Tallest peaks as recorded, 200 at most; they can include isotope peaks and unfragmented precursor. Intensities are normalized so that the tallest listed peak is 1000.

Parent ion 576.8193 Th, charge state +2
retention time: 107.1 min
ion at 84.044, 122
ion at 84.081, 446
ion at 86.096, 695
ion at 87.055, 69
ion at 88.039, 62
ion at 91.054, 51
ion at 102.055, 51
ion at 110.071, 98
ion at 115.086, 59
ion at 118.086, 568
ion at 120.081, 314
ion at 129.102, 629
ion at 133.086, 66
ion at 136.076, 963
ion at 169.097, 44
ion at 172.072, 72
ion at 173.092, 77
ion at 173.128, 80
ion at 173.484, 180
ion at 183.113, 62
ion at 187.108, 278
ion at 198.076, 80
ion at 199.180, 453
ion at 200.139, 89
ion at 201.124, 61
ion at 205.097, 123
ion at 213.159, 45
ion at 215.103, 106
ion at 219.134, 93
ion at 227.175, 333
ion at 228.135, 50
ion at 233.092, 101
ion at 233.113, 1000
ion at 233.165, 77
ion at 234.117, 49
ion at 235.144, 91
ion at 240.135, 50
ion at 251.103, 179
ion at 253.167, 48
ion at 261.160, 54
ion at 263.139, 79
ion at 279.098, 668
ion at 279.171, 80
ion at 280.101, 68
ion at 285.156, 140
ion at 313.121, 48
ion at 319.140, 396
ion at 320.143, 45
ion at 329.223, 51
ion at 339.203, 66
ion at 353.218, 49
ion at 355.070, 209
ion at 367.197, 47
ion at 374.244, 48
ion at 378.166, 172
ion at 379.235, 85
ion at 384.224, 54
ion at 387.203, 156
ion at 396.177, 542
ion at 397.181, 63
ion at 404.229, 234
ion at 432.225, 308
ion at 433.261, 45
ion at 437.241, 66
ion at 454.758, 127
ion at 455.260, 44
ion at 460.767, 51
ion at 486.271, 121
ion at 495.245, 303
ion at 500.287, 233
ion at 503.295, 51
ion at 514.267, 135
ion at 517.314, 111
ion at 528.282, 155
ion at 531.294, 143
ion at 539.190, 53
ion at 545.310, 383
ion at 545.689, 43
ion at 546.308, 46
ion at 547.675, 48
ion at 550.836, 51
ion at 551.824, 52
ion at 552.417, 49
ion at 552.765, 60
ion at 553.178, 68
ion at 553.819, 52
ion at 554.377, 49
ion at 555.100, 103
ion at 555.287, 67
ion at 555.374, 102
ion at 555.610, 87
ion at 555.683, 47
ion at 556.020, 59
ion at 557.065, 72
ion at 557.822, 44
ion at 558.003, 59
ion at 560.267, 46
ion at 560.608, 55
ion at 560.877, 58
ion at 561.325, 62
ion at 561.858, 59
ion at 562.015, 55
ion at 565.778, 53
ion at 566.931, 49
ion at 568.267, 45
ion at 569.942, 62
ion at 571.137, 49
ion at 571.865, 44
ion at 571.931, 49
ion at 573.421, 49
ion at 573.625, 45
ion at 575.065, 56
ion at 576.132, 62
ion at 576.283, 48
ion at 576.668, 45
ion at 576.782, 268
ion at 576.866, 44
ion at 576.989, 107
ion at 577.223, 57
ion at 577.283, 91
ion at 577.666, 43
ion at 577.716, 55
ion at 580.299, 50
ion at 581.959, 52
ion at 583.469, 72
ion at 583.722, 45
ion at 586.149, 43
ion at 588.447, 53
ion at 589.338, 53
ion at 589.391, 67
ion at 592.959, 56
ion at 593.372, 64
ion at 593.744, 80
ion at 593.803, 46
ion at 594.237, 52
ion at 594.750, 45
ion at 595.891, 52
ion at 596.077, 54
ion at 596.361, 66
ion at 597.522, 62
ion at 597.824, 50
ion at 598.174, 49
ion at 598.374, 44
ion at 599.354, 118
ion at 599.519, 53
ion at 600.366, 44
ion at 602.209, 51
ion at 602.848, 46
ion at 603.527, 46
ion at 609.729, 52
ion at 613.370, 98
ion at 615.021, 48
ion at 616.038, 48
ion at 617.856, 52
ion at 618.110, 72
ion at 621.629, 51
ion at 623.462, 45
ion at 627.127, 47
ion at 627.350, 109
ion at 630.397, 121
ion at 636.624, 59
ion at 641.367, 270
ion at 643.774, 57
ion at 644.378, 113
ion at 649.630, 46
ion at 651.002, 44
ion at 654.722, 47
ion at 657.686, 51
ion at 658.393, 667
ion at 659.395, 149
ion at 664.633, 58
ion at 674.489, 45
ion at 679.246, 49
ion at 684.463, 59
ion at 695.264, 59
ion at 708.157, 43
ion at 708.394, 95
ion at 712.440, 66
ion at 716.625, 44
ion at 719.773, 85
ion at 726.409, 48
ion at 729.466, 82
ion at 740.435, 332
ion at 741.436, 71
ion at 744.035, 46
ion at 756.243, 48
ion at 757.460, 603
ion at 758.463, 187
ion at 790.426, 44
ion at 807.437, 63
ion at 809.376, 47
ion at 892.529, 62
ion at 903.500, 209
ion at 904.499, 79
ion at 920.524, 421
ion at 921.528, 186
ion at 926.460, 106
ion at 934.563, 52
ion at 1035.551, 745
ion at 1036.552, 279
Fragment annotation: 118.086 y1+ | 233.113 y2+ | 396.177 y3+ | 495.245 y4+ | 926.460 y8+ | 227.175 b2+ | 374.244 b3+ | 545.310 b5+ | 658.393 b6+ | 757.460 b7+ | 920.524 b8+ | 1035.551 b9+ | 215.103 y2-H2O+ | 378.166 y3-H2O+ | 528.282 b5-NH3+ | 641.367 b6-NH3+ | 740.435 b7-NH3+ | 903.500 b8-NH3+ | 199.180 a2+ | 517.314 a5+ | 630.397 a6+ | 729.466 a7+ | 892.529 a8+ | 172.072 int(GN) | 200.139 int(NI-CO) | 205.097 int(FG) | 213.159 int(IV) | 228.135 int(NI) | 233.165 int(IF-CO) | 235.144 int(VY-CO) | 251.103 int(YD-CO) | 261.160 int(IF) | 263.139 int(VY) | 279.098 int(YD) | 285.156 int(GNI) | 319.140 int(FGN) | 384.224 int(GNIV) | 432.225 int(IFGN) | 86.096 imm. L/I | 87.055 imm. N | 88.039 imm. D | 120.081 imm. F | 136.076 imm. Y | 234.117 y2+ 13C | 280.101 int(YD) 13C | 320.143 int(FGN) 13C | 397.181 y3+ 13C | 546.308 b5+ 13C | 659.395 b6+ 13C | 741.436 b7-NH3+ 13C | 758.463 b7+ 13C | 904.499 b8-NH3+ 13C | 921.528 b8+ 13C | 1036.552 b9+ 13C
Suggested sequence: IIFGNIVYDV (prob. 99%)
PTMs: none
Chemical formula: C56H85N11O15
Calculated mass: 1151.6227 Da
Error: +1.2 ppm
Share of listed intensity explained: 55%
Bonds covered: 7 of 9
Source protein: Coatomer subunit beta (COPB1, P53618)
Protein's organism: Homo sapiens
Residues the ladder does not order: G4-N5

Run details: The sample comes from Homo sapiens. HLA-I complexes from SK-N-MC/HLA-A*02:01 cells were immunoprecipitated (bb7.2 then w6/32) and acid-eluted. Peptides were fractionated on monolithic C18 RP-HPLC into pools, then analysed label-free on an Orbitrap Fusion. Sample details: run type: fraction series; strain: SK-N-MC expressing HLA-A*02:01; material: cells; health: Ewing sarcoma; treatment: interferon gamma; dose: 100 IU/mL; time: 24 h; extract: HLA class I peptides (bb7.2 immunoprecipitation); fraction: 7. There was no protease digestion in this experiment. Mass spectrometer: Orbitrap Fusion. Fragmentation method: HCD.